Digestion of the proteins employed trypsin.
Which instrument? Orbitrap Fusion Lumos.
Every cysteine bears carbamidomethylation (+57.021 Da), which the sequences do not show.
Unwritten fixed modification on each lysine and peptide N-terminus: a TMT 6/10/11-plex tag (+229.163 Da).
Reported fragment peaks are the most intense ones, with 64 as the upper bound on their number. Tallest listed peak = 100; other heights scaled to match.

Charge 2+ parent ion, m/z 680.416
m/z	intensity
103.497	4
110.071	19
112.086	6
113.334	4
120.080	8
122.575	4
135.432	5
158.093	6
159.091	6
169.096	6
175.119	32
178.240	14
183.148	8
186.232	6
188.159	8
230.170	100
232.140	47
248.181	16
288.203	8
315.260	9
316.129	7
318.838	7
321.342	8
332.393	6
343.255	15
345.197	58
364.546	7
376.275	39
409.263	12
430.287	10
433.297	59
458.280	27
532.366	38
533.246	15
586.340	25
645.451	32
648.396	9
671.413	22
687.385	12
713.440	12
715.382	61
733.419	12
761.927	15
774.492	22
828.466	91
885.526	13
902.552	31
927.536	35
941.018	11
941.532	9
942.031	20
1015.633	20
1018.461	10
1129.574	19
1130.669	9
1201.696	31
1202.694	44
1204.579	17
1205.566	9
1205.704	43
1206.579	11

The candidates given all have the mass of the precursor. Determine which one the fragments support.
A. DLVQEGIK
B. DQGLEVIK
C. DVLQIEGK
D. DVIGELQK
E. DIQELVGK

The peptide is DIQELVGK (E). Matched b and y ion counts: 5 for A, 3 for B, 5 for C, 3 for D and 13 for E.

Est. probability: 0.99
Explained peaks: [(230.170, "intact tag"), (828.466, "b5"), (715.382, "b4"), (433.297, "y2"), (345.197, "b1"), (376.275, "y1"), (532.366, "y3"), (927.536, "b6"), (645.451, "y4"), (902.552, "y6"), (458.280, "b2"), (586.340, "b3"), (774.492, "y5"), (671.413, "precursor-H2O²⁺"), (1015.633, "y7"), (885.526, "y6-NH3"), (687.385, "a4"), (430.287, "a2")]